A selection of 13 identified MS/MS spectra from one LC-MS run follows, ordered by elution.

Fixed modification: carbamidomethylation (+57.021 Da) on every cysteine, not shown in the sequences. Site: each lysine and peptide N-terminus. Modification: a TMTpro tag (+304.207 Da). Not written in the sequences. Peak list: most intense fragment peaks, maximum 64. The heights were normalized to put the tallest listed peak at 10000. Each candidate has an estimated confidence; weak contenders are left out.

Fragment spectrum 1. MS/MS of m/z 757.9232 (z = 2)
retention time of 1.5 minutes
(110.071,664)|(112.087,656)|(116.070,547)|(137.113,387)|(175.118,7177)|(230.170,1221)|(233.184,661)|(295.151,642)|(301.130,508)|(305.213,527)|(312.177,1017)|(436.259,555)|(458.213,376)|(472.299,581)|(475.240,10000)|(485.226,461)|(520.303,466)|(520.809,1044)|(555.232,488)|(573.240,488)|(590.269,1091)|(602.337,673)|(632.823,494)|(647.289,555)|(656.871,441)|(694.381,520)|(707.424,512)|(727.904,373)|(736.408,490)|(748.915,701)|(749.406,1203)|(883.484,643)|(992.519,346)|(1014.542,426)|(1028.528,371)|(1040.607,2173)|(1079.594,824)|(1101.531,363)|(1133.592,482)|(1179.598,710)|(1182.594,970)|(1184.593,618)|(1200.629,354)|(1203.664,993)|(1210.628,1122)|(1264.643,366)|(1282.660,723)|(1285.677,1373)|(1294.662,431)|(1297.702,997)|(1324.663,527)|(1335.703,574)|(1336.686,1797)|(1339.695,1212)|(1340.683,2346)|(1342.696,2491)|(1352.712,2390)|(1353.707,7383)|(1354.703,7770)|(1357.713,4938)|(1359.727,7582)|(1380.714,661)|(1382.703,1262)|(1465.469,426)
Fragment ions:
y1: 175.118
y2: 312.177
y3: 475.240
y4: 590.269
y5: 647.289
y6: 1079.594
b1: 436.259
b4: 1040.607
b4++: 520.809
b5: 1203.664
b5++: 602.337
y2-NH3: 295.151
y3-NH3: 458.213
y4-NH3: 573.240
parent-H2O++: 748.915
parent-NH3++: 749.406
imm(H): 110.071
imm(R-NH3): 112.087
cleaved tag: 305.213
Candidate peptides:
1. MKGDYHR (99%)
Elemental formula: C54[13C]14H109N15[15N]4O17S | Monoisotopic mass: 1513.8321 Da | Stretches of unproven order: none

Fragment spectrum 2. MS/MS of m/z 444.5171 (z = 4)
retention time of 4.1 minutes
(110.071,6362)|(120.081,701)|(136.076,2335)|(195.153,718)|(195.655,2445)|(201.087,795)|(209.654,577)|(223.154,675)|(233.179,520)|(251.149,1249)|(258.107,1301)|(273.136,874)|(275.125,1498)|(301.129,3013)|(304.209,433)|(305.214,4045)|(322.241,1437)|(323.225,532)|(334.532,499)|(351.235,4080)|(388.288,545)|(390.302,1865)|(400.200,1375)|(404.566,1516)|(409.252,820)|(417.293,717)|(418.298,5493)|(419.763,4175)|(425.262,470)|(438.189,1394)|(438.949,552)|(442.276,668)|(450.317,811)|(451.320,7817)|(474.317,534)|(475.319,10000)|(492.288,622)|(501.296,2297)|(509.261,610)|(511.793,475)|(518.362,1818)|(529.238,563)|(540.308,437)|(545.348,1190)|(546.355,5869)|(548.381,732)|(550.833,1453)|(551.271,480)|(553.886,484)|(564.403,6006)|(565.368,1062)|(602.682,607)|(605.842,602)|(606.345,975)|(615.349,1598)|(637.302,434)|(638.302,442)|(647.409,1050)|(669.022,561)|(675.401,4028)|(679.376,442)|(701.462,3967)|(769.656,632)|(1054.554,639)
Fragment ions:
y1: 451.320
y2: 564.403
y3: 701.462
y3++: 351.235
y4++: 419.763
y5++: 501.296
y5+++: 334.532
y6++: 550.833
y7++: 615.349
y9++: 679.376
b1: 418.298
b2: 475.319
b3: 546.355
b4: 675.401
y7-H2O++: 606.345
a1: 390.302
a3: 518.362
int(AE): 201.087
int(HL-CO): 223.154
int(HL): 251.149
int(GAE): 258.107
int(YH-CO): 273.136
int(HH): 275.125
int(YH): 301.129
int(VYH): 400.200
int(YHH): 438.189
int(EVYH): 529.238
int(YHHL): 551.271
imm(H): 110.071
imm(Y): 136.076
cleaved tag: 305.214
Candidate peptides:
1. IGAEVYHHLK (99%)
Elemental formula: C70[13C]14H133N17[15N]4O20 | Monoisotopic mass: 1774.0387 Da | Stretches of unproven order: none

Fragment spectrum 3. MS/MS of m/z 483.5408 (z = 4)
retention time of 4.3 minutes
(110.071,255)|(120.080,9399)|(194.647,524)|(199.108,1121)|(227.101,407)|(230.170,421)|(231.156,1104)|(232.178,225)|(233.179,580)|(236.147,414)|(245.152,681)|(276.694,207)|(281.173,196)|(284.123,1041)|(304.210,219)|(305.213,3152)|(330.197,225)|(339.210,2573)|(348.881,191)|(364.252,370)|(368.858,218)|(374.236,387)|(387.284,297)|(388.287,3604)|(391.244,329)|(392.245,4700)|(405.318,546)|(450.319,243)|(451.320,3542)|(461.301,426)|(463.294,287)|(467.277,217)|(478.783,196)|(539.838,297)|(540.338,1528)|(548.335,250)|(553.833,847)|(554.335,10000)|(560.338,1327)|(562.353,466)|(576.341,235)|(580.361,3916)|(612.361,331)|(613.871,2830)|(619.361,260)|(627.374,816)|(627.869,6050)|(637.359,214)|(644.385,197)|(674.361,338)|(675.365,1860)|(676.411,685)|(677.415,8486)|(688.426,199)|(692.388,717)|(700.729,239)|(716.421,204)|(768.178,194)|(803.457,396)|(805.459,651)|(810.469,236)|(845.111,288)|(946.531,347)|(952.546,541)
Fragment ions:
y1: 451.320
y2: 580.361
y3: 677.415
y3++: 339.210
b1: 392.245
b3: 560.338
b4: 675.365
b5++: 554.335
b6++: 627.869
y2-H2O: 562.353
b6-NH3++: 619.361
a1: 364.252
a2: 461.301
parent+++: 644.385
int(PE-CO): 199.108
int(PE): 227.101
int(PAD): 284.123
int(DK): 548.335
int(PADK): 716.421
imm(F): 120.080
cleaved tag: 305.213
Candidate peptides:
1. SPADKFPEK (99%)
Elemental formula: C70[13C]21H146N14[15N]6O24 | Monoisotopic mass: 1930.1345 Da | Stretches of unproven order: P2-A3

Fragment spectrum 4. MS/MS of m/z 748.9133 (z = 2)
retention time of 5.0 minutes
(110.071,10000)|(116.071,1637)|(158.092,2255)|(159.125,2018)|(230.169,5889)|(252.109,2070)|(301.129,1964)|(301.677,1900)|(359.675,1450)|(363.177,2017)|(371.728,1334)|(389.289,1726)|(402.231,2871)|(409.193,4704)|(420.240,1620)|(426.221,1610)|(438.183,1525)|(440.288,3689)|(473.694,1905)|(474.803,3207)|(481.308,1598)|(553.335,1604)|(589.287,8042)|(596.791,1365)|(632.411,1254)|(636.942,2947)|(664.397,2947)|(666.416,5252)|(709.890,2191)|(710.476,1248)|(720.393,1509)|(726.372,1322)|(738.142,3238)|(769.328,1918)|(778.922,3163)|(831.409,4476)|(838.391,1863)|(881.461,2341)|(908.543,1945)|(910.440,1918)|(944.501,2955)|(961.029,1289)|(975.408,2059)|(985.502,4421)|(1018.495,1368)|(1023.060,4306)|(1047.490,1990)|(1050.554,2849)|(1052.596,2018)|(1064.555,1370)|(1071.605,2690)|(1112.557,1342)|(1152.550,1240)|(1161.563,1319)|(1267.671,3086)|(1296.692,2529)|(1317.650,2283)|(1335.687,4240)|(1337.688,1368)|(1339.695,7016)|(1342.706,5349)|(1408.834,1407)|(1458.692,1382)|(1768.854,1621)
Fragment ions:
y3: 426.221
y4: 589.287
y6: 831.409
y7: 944.501
b2: 553.335
b3: 666.416
b5: 908.543
b6: 1071.605
y1-NH3: 158.092
y3-NH3: 409.193
imm(H): 110.071
Candidate peptides:
1. TFLLEYHNR (95%)
Elemental formula: C63[13C]7H106N16[15N]2O18 | Monoisotopic mass: 1495.8108 Da | Stretches of unproven order: T1-F2, L4-E5, H7-R9

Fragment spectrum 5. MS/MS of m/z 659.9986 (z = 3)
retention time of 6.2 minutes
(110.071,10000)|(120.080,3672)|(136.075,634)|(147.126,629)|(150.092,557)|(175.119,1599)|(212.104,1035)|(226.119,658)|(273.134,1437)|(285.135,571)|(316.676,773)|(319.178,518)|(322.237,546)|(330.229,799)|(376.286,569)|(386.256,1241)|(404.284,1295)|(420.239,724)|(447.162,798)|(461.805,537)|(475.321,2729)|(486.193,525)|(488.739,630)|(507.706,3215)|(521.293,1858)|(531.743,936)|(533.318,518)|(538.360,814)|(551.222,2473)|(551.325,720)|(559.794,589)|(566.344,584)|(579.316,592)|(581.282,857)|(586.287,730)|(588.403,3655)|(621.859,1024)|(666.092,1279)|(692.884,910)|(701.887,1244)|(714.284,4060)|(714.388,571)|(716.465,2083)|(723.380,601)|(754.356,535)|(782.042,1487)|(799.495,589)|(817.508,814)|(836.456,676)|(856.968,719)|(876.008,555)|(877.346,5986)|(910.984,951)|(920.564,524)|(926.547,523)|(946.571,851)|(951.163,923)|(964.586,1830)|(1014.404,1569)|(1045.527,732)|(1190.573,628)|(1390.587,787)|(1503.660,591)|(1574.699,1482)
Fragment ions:
y1: 175.119
y4: 551.222
y5: 714.284
y6: 877.346
y7: 1014.404
y7++: 507.706
y11: 1390.587
y12: 1503.660
y13: 1574.699
b1: 404.284
b2: 475.321
b3: 588.403
b5: 716.465
b6: 817.508
b7: 964.586
b8++: 551.325
b10++: 714.388
y3-NH3: 447.162
b6-H2O: 799.495
b7-H2O: 946.571
a1: 376.286
int(FH): 285.135
imm(H): 110.071
imm(F): 120.080
imm(Y): 136.075
Candidate peptides:
1. VALAGTFHYYSCER (99%)
Elemental formula: C83[13C]7H133N21[15N]2O25S | Monoisotopic mass: 1976.9739 Da | Stretches of unproven order: A4-G5, S11-E13

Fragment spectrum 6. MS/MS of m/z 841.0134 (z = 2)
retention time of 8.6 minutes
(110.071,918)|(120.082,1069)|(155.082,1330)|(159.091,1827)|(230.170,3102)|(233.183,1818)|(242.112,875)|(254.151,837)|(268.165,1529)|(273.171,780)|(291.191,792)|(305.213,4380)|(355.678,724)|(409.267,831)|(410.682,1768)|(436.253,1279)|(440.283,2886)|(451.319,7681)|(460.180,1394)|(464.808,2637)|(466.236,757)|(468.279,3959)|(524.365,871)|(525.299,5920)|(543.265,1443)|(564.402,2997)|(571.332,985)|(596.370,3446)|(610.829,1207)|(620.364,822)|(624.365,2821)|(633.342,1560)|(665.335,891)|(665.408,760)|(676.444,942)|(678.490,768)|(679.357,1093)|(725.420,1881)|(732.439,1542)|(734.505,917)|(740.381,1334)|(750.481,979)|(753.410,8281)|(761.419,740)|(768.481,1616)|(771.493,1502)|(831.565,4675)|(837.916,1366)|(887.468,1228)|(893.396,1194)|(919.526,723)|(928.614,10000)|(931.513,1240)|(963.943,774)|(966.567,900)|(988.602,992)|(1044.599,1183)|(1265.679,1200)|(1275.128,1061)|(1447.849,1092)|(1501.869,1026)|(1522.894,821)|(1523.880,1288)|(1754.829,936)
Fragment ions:
y1: 451.319
y2: 564.402
y4: 734.505
y5: 831.565
y6: 928.614
y6++: 464.808
b1: 468.279
b2: 525.299
b3: 624.365
b4: 753.410
a1: 440.283
a3: 596.370
a4: 725.420
int(PG): 155.082
int(PGL): 268.165
cleaved tag: 305.213
Candidate peptides:
1. YGVEPPGLIK (99%)
Elemental formula: C67[13C]14H131N13[15N]4O20 | Monoisotopic mass: 1680.0107 Da | Stretches of unproven order: G7-L8

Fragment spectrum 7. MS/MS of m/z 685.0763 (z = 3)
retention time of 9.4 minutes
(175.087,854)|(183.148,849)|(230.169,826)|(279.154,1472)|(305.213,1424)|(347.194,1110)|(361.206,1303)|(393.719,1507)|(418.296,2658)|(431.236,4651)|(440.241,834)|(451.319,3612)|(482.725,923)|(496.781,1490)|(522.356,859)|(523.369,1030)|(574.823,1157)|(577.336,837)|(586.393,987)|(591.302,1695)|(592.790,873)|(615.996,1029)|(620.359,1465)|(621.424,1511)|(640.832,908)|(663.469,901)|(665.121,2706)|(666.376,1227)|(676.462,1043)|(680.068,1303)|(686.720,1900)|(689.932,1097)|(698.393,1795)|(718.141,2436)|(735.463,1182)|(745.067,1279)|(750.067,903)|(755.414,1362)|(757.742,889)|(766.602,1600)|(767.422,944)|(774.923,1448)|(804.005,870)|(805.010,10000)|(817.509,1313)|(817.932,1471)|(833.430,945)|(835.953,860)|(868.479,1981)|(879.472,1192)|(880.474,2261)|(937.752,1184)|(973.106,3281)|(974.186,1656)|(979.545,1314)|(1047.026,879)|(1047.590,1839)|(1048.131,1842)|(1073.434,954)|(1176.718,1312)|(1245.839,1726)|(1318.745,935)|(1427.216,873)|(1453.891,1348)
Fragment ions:
y1: 451.319
y2: 522.356
y3: 621.424
y4: 735.463
b3: 620.359
b6: 879.472
b11: 1318.745
cleaved tag: 305.213
Candidate peptides:
1. DTVTTGLVGAVNVAK (90%)
Elemental formula: C78[13C]14H159N19[15N]4O28 | Monoisotopic mass: 2052.2076 Da | Stretches of unproven order: D1-V3, T4-G6, L7-V11

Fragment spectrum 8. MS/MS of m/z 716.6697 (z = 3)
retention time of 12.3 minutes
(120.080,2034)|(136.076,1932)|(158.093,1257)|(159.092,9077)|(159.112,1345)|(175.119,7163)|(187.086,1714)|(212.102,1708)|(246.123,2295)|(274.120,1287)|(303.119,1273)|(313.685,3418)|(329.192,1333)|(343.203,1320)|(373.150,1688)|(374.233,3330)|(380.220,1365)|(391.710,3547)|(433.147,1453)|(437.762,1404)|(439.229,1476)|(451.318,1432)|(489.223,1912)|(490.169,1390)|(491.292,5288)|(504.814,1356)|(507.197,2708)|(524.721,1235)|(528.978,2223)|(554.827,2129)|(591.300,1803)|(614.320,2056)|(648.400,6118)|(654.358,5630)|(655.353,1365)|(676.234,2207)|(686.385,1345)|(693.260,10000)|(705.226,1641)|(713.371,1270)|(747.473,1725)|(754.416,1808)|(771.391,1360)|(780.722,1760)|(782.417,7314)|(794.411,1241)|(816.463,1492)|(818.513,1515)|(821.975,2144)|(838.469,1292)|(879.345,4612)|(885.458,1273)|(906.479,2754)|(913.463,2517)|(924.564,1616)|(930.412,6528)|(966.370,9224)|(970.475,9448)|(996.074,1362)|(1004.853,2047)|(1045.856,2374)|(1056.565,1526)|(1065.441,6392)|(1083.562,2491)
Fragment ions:
y1: 175.119
y4: 507.197
y6: 693.260
y7: 879.345
y8: 966.370
y9: 1065.441
b1: 491.292
b2: 654.358
b3: 782.417
b4: 913.463
b5: 970.475
b6: 1083.562
y1-NH3: 158.093
y3-NH3: 433.147
y4-NH3: 490.169
y6-NH3: 676.234
a3: 754.416
a4: 885.458
int(SW-CO): 246.123
int(SW): 274.120
int(WGE): 373.150
imm(Y): 136.076
imm(W): 159.092
Candidate peptides:
1. WYQMGIVSWGEGCDR (99%)
Elemental formula: C89[13C]7H139N23[15N]2O27S2 | Monoisotopic mass: 2146.9889 Da | Stretches of unproven order: G10-E11, G12-D14

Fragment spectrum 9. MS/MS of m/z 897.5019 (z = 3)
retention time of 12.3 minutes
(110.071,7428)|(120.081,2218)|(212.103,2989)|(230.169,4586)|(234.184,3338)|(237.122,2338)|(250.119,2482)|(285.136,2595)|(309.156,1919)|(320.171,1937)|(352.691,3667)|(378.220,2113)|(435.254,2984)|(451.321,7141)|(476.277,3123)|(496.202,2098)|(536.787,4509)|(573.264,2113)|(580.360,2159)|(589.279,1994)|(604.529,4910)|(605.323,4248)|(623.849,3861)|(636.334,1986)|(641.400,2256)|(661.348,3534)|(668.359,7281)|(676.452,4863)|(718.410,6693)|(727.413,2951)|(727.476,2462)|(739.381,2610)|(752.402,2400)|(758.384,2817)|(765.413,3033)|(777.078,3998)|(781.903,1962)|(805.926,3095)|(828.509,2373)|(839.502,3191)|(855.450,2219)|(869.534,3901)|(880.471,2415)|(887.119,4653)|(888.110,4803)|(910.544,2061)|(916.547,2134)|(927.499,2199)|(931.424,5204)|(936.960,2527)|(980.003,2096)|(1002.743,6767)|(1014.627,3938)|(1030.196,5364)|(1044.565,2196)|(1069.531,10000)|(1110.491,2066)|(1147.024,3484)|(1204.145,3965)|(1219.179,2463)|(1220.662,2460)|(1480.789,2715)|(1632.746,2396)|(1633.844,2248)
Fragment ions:
y1: 451.321
y3: 727.476
y4: 828.509
y6: 1014.627
b2: 476.277
b3: 605.323
b4: 718.410
b7: 1044.565
Candidate peptides:
1. GNEIPQTIAPSTYVSTYLK (90%)
Elemental formula: C110[13C]14H198N24[15N]4O37 | Monoisotopic mass: 2689.4824 Da | Stretches of unproven order: G1-N2, P5-T7, I8-Y13, V14-S15, Y17-L18

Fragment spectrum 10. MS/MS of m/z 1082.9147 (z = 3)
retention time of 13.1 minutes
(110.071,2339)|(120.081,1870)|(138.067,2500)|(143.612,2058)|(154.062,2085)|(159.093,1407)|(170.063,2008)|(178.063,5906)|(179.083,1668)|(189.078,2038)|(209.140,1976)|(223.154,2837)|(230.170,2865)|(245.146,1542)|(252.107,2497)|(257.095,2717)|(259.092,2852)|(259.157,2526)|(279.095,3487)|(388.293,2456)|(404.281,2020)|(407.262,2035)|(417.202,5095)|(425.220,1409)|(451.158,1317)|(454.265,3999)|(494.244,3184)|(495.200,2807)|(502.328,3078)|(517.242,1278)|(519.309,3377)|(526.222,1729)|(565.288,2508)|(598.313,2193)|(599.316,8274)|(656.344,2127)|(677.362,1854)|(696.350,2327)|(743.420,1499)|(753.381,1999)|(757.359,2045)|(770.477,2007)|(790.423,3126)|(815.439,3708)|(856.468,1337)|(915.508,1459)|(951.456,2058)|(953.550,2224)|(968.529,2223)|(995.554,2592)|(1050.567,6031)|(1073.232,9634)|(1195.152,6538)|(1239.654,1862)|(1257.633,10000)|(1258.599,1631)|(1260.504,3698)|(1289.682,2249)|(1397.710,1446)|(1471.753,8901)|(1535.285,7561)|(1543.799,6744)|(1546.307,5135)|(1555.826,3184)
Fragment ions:
y3: 743.420
y12++: 995.554
y16++: 1239.654
b2: 599.316
b3: 656.344
b5: 856.468
b8: 1257.633
b16++: 1195.152
y13-H2O++: 1050.567
y19-NH3++: 1397.710
Candidate peptides:
1. MYGISLCQAILDETKGDYEK (90%)
Elemental formula: C125[13C]21H235N27[15N]6O44S2 | Monoisotopic mass: 3245.7134 Da | Stretches of unproven order: M1-Y2, L6-Q8, A9-G16, Y18-K20

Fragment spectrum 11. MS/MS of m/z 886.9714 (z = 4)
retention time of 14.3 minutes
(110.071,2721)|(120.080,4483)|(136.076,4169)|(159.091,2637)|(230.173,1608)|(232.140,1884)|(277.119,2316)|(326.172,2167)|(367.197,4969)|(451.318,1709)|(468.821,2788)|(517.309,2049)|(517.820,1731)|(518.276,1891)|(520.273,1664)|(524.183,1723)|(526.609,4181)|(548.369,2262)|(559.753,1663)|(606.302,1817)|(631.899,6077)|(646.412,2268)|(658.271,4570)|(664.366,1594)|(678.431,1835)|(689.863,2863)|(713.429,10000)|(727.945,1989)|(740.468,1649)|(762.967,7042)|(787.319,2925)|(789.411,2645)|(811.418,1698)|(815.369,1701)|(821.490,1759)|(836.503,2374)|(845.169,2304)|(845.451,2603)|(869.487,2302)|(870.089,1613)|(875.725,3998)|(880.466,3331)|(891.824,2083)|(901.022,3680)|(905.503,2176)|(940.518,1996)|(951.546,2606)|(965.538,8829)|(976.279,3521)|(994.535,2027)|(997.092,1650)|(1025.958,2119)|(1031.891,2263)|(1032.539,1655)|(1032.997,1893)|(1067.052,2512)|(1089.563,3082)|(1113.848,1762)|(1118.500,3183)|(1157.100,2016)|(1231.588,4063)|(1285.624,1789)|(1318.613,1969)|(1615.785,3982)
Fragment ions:
y2: 232.140
y5: 658.271
y6: 787.319
y9: 1118.500
y9++: 559.753
y10: 1231.588
y11: 1318.613
y14: 1615.785
y22+++: 870.089
b6++: 631.899
b7++: 713.429
b8++: 762.967
b9++: 836.503
b10++: 901.022
b11++: 965.538
int(FE): 277.119
int(PID): 326.172
imm(H): 110.071
imm(F): 120.080
imm(Y): 136.076
Candidate peptides:
1. SLKPIDYVFEEPSISLFALEHCEGR (99%)
Elemental formula: C149[13C]14H252N34[15N]4O47S | Monoisotopic mass: 3543.8569 Da | Stretches of unproven order: S1-K3, P4-D6, P12-I14, F17-L19, H21-E23, G24-R25

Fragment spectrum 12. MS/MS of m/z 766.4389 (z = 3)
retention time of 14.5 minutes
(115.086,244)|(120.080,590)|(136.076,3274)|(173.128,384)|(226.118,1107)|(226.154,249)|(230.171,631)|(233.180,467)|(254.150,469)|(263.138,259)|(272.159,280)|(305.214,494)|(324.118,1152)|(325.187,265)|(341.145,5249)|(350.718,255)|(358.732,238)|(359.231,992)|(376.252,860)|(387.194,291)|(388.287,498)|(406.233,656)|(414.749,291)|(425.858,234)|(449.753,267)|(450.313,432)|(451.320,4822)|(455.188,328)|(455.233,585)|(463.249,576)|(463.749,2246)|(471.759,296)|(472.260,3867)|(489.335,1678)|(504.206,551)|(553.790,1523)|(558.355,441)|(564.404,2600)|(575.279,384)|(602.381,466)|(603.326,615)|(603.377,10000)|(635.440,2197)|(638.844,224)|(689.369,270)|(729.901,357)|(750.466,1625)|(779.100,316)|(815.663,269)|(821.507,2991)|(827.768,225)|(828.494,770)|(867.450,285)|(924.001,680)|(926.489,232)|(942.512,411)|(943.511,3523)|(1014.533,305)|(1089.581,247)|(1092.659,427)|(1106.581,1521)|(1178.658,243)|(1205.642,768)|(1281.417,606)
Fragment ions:
y1: 451.320
y2: 564.404
y3: 635.440
y4: 750.466
y5: 821.507
y8: 1092.659
b1: 376.252
b2: 489.335
b3: 603.377
b5: 828.494
b6: 943.511
b7: 1106.581
b8: 1205.642
b6-NH3: 926.489
int(PQ): 226.118
int(VAT-H2O): 254.150
int(YV): 263.138
int(VAT): 272.159
int(LNP): 325.187
int(PQD): 341.145
int(NPQD): 455.188
int(PQDY): 504.206
imm(Y): 136.076
cleaved tag: 305.214
Candidate peptides:
1. ALNPQDYVATVADALK (99%)
Elemental formula: C91[13C]14H171N21[15N]4O31 | Monoisotopic mass: 2296.2924 Da | Stretches of unproven order: P4-Q5, A9-V11

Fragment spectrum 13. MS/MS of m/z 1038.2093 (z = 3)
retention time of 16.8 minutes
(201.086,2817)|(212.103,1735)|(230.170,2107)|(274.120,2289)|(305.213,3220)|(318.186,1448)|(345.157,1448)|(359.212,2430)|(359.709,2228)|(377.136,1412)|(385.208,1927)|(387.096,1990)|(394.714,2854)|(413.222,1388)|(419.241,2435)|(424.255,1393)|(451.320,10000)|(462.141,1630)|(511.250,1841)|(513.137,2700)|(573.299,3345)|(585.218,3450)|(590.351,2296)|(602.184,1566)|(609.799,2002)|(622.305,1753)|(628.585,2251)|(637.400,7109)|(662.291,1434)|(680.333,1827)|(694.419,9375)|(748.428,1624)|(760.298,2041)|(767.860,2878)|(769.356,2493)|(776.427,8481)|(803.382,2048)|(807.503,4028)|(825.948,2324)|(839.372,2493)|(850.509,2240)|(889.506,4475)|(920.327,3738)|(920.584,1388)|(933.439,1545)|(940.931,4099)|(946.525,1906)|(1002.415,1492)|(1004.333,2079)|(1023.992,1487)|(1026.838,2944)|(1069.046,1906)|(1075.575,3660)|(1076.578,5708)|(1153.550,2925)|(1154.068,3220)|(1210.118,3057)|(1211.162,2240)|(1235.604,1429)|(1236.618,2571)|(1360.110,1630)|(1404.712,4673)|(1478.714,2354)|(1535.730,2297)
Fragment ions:
y1: 451.320
y2: 637.400
y3: 694.419
y4: 807.503
y5: 920.584
b3: 590.351
b4: 776.427
b5: 889.506
b6: 946.525
b7: 1075.575
b8: 1235.604
b10: 1478.714
b11: 1535.730
a4: 748.428
int(CLA): 345.157
int(ALAE): 385.208
cleaved tag: 305.213
Candidate peptides:
1. DVAWLGECDQGCLALAELLGWK (99%)
Elemental formula: C127[13C]14H220N30[15N]4O40S2 | Monoisotopic mass: 3111.6019 Da | Stretches of unproven order: D1-A3, D9-Q10, C12-E17

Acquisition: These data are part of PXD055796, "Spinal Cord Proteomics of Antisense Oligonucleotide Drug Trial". organism=Homo sapiens. Sample conditions: run type: fraction series; material: spinal cord tissue; extract: high-pH reversed-phase peptide fraction; fraction: 06. The peptides come from proteins digested with trypsin. The peptide ions were fragmented by HCD; the mass spectrometer was Orbitrap Astral.